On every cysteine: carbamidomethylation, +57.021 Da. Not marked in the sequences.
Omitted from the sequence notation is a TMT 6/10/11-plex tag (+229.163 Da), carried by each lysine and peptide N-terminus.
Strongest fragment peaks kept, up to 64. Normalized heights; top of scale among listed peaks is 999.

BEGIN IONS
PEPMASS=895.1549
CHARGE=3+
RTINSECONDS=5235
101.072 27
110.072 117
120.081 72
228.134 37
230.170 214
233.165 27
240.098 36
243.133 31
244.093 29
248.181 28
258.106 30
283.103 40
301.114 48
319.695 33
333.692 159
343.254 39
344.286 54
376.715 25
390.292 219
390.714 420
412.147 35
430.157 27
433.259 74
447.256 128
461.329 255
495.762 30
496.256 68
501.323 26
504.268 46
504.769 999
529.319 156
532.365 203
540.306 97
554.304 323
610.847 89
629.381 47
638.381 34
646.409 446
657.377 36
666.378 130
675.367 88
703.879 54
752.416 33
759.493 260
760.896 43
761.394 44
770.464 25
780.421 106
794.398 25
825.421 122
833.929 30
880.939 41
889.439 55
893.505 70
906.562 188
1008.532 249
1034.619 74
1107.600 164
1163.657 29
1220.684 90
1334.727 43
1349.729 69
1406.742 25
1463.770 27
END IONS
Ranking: no reliable match
Measured neutral mass: 2682.443 Da

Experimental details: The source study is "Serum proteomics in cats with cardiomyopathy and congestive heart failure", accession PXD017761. The sample under study is from Felis catus. Sample conditions: material: serum. Proteolysis: trypsin. Acquisition instrument: Q Exactive.